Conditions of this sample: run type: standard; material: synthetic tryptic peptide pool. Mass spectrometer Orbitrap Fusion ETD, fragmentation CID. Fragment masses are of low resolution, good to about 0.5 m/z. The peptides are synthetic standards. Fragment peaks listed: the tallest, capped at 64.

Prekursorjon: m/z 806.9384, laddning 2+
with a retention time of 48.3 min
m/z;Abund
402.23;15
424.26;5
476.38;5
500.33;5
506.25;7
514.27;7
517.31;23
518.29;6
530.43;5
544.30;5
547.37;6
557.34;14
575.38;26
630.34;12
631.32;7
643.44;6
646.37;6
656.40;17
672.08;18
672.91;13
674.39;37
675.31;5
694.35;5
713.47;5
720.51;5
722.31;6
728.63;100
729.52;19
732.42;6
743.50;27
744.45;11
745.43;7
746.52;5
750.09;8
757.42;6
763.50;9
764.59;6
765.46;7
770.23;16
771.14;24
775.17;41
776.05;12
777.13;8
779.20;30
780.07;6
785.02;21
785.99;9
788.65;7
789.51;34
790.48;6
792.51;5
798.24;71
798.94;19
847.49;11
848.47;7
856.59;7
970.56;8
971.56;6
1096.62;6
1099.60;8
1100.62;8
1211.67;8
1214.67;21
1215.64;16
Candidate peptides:
1) [Acetyl]-DIKDENILIDLNR, moderate, 80%
Observed mass: 1611.862 Da
Fragment annotation: 402.23 = y_3 +LNR | 517.31 = y_4 +D | 630.34 = y_5 +I | 743.50 = y_6 +L | 856.59 = y_7 +I | 970.56 = y_8 +N | 1099.60 = y_9 +E | 1214.67 = y_10 +D | 672.08 = y_11++ +K | 728.63 = y_12++ +I | 514.27 = b_4 | 643.44 = b_5 +E | 757.42 = b_6 +N | 1096.62 = b_9 +ILI | 1211.67 = b_10 +D | 500.33 = y_4-NH3 | 798.24 = precursor-H2O++ | 518.29 = y_4 M+1 | 744.45 = y_6 M+1 | 971.56 = y_8 M+1 | 1215.64 = y_10 M+1